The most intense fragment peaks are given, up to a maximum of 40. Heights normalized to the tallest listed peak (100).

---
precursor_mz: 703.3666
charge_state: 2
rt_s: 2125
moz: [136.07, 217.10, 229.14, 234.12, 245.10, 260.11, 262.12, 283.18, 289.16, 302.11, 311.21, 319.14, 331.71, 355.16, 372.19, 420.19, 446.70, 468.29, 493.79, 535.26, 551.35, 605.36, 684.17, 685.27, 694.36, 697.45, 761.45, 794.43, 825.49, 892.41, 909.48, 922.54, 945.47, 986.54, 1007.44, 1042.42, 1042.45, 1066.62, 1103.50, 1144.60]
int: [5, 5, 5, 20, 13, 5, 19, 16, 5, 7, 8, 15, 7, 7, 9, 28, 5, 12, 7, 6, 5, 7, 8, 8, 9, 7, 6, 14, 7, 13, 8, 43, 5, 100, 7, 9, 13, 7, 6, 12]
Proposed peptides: {"NFGTPGAIIVM[Oxidation]NR": 0.99}
Calculated mass: 1404.7184 Da; Matched intensity: 45%; Cleavages seen: 6 of 12; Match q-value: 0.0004; Observed mass: 1404.719 Da; Order not shown by the fragments: N1-F2, P5-A7, V10-M11, N12-R13
Explained peaks: 289.16: y2 | 535.26: y4 | 761.45: y6 | 986.54: y9 | 1144.60: y11 | 262.12: b2 | 319.14: b3 | 420.19: b4 | 302.11: b3-NH3 | 234.12: a2 | 694.36: precursor-H2O^2+

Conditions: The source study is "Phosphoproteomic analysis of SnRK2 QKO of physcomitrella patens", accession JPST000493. Sample conditions: organism: Physcomitrella patens. The protease here was trypsin. Mass spectrometer used: TripleTOF 5600.